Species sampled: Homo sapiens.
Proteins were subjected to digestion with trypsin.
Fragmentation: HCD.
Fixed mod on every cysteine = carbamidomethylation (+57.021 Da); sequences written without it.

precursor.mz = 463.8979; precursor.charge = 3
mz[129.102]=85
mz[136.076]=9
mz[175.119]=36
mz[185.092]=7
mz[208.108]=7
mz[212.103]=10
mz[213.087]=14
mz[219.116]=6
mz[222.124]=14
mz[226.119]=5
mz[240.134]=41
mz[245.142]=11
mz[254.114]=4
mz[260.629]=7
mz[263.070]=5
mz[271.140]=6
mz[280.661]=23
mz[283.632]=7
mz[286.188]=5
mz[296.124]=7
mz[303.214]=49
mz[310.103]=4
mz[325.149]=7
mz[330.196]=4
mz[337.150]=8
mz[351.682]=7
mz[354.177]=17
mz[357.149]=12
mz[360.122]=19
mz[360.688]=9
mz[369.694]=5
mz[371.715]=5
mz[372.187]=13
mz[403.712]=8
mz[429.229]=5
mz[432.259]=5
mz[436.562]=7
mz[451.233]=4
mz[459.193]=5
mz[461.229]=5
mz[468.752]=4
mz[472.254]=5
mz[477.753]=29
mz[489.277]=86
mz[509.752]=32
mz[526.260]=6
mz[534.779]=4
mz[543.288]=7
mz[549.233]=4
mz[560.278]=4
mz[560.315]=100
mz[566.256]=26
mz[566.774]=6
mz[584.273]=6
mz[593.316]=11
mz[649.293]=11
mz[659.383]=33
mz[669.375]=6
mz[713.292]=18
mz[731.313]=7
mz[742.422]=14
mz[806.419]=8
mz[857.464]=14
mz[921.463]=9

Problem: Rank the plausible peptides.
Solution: EKNPDM[Oxidation]VAGEKR (0.99)

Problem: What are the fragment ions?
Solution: y5 560.315, y4 489.277, y2 303.214, b2-H2O 240.134, y1 175.119, y6 659.383, y9++ 509.752, y9-CH4SO++ 477.753, b5-H2O 566.256, y5++ 280.661, int PDM[Oxidation] 360.122, b6-H2O 713.292, b3-H2O 354.177, y7-CH4SO 742.422, int PD 213.087, b3 372.187, b6-H2O++ 357.149, y4++ 245.142, int NP 212.103, y7++ 403.712, y7 806.419, int PD-CO 185.092, b5-H2O++ 283.632, y5-NH3 543.288, y10++ 566.774, b5 584.273, y7-CH4SO++ 371.715, y4-NH3 472.254, y3 432.259, y2-NH3 286.188, b4-H2O++ 226.119, y8-CH4SO++ 429.229, int PDM[Oxidation]V 459.193, int DM[Oxidation] 263.070, y8++ 461.229, b4-H2O 451.233, y10-CH4SO++ 534.779, y6++ 330.196